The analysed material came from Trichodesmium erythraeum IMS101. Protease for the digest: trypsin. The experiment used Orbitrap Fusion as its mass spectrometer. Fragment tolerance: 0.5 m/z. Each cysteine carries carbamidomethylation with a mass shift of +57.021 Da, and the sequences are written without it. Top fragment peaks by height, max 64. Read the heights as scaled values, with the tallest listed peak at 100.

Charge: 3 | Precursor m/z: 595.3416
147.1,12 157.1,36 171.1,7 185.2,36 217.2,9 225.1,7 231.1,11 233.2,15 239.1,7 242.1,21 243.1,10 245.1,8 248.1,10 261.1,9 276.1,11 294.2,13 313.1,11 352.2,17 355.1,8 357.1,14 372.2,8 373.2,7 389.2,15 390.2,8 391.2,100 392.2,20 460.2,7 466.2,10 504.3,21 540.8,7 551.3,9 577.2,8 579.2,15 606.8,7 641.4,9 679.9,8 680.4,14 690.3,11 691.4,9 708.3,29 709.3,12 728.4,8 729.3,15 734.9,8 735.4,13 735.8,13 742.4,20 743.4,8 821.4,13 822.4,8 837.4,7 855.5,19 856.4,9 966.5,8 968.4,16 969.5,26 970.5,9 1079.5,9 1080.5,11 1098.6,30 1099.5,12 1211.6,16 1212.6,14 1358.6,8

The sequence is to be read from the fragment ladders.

The 3+ precursor at m/z 595.3416 corresponds to a neutral mass of 1783.003 Da.

y ladder from the C-terminus, baseline water + proton = 19.018:
y1 147.1: +128.1 = K/Q
y2 294.2: +147.1 = F
y3 391.2: +97.0 = P
y4 504.3: +113.1 = L/I
y5 641.4: +137.1 = H
y6 742.4: +101.0 = T
y7 855.5: +113.1 = L/I
y8 969.5: +114.0 = N
y9 1098.6: +129.1 = E
y10 1211.6: +113.0 = L/I
y11 1358.6: +147.0 = F
From the last y ion up to MH+: 425.4 = an unresolved gap

Combined: {425.4}FLENLTHLPF(K/Q). These steps give only the mass of each gap. Leu and Ile weigh the same, so both are written L.

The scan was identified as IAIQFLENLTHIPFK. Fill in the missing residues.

IAIQ weighs 425.264, for the gap of 425.4.
Peptide mass: 1783.003 Da (calculated).

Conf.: 0.99
Fragment matches: y1 at 147.1, a2 at 157.1, b2 at 185.2, y2-H2O at 276.1, y2 at 294.2, y6++ at 372.2, y3 at 391.2, y3 iso1 at 392.2, y4 at 504.3, y9-H2O++ at 540.8, y5 at 641.4, y11++ at 680.4, y12-H2O++ at 734.9, y6 at 742.4, y6 iso1 at 743.4, y7-H2O at 837.4, y7 at 855.5, y7 iso1 at 856.4, y8 at 969.5, y8 iso1 at 970.5, y9 at 1098.6, y9 iso1 at 1099.5, y10 at 1211.6, y10 iso1 at 1212.6, y11 at 1358.6